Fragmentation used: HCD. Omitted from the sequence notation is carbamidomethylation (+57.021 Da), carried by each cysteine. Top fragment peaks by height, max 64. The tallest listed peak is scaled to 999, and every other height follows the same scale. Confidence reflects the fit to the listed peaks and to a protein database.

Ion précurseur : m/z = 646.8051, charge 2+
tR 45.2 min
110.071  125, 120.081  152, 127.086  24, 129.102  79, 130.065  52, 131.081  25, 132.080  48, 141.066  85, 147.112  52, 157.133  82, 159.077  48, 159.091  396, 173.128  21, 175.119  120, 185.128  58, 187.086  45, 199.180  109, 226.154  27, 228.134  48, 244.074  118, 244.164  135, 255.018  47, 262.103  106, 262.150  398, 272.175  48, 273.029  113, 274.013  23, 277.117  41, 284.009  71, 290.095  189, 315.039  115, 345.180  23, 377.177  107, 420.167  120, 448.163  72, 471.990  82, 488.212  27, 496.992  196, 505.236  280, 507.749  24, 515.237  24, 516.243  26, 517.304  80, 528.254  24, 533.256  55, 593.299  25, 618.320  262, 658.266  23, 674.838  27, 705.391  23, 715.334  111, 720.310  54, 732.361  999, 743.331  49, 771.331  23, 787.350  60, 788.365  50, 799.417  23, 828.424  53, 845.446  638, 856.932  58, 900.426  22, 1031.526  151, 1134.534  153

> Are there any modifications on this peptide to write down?
No, there is none to report.

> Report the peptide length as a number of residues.
10 amino acid residues.

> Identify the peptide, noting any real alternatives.
TCWLNIQDSR (99%)

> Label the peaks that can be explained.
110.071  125 [n/a], 120.081  152 [n/a], 127.086  24 [n/a], 129.102  79 [n/a], 130.065  52 [n/a], 131.081  25 [n/a], 132.080  48 [n/a], 141.066  85 [n/a], 147.112  52 [n/a], 157.133  82 [n/a], 159.077  48 [n/a], 159.091  396 [W immonium], 173.128  21 [n/a], 175.119  120 [y1], 185.128  58 [n/a], 187.086  45 [n/a], 199.180  109 [n/a], 226.154  27 [n/a], 228.134  48 [int. LN], 244.074  118 [b2-H2O], 244.164  135 [n/a], 255.018  47 [n/a], 262.103  106 [n/a], 262.150  398 [y2], 272.175  48 [n/a], 273.029  113 [n/a], 274.013  23 [n/a], 277.117  41 [n/a], 284.009  71 [n/a], 290.095  189 [n/a], 315.039  115 [n/a], 345.180  23 [n/a], 377.177  107 [y3], 420.167  120 [a3], 448.163  72 [b3], 471.990  82 [n/a], 488.212  27 [y4-NH3], 496.992  196 [n/a], 505.236  280 [y4], 507.749  24 [y8-NH3²⁺], 515.237  24 [n/a], 516.243  26 [n/a], 517.304  80 [n/a], 528.254  24 [n/a], 533.256  55 [n/a], 593.299  25 [n/a], 618.320  262 [y5], 658.266  23 [b5-NH3], 674.838  27 [n/a], 705.391  23 [n/a], 715.334  111 [y6-NH3], 720.310  54 [n/a], 732.361  999 [y6], 743.331  49 [n/a], 771.331  23 [n/a], 787.350  60 [n/a], 788.365  50 [n/a], 799.417  23 [n/a], 828.424  53 [y7-NH3], 845.446  638 [y7], 856.932  58 [n/a], 900.426  22 [n/a], 1031.526  151 [y8], 1134.534  153 [n/a]

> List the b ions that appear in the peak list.
b3.